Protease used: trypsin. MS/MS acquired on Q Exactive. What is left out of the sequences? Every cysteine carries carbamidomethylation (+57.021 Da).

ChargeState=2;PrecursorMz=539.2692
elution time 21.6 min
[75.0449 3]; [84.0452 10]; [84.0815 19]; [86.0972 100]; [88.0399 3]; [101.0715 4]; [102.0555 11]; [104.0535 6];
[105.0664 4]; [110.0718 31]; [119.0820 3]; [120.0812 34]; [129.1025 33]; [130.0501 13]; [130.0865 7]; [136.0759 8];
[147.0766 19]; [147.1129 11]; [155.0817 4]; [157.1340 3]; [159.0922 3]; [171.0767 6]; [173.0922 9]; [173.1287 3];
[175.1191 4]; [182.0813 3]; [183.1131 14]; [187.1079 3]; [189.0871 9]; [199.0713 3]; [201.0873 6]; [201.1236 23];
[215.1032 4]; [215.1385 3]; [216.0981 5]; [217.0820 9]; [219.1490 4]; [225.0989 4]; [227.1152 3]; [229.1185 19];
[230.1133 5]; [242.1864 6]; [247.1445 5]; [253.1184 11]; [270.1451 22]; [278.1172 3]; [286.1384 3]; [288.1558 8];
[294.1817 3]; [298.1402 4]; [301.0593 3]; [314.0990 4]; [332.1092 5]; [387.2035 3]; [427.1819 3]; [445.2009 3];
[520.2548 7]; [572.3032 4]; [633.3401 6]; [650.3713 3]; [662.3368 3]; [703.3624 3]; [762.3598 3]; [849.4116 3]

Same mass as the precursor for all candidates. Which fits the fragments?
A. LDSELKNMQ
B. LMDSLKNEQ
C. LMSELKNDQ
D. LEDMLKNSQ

Option: A; peptide: LDSELKNMQ.

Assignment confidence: 0.99
Annotated peaks:
- y1, 147.0766
- y2, 278.1172
- y4, 520.2548
- y5, 633.3401
- y7, 849.4116
- b2, 229.1185
- y1-NH3, 130.0501
- b3-H2O, 298.1402
- b4-H2O, 427.1819
- a2, 201.1236
- a3, 288.1558
- internal-DSE-H2O, 314.0990
- internal-DSE, 332.1092
- immonium E-H2O, 84.0452
- immonium K-NH3, 84.0815
- immonium L/I, 86.0972
- immonium D, 88.0399
- immonium Q, 101.0715
- immonium E, 102.0555
- immonium M, 104.0535